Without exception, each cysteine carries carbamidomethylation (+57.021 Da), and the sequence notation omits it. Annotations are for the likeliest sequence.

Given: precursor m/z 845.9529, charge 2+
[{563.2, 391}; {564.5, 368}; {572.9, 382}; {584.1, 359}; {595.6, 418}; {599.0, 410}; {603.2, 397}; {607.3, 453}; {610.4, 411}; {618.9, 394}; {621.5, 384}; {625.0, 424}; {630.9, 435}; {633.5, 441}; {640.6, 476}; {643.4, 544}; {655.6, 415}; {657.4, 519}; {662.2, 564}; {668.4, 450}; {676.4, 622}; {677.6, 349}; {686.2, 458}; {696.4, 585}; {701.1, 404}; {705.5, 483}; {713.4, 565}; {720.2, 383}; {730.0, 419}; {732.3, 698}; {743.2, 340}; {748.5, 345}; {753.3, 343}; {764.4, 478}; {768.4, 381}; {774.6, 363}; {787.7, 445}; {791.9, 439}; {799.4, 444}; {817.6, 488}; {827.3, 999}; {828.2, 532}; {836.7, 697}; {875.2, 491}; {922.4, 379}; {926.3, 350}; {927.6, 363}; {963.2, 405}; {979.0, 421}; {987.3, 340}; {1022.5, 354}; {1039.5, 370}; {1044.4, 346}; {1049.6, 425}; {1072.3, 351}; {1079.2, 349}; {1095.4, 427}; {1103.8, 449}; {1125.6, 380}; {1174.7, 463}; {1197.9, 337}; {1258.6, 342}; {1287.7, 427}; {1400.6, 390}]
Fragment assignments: b7 at 713.4, b11 at 1174.7, b12 at 1287.7, y10 at 1049.6
Hits:
1. VRLSADAMMQALLGSK - very likely
Theoretical neutral mass: 1689.8906 Da | Precursor mass error: +0.4 ppm | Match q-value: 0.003 | Source protein: Troponin I, cardiac muscle (TNNI3, A0ABM5EI20) | Stretches of unproven order: V1-D6, M8-A11, L13-K16

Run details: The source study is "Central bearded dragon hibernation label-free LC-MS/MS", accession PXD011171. Sample origin: Pogona vitticeps. For digestion, trypsin was used. Measurements were performed with Orbitrap Fusion Lumos as the instrument. Expect fragment mass errors of up to 0.5 m/z.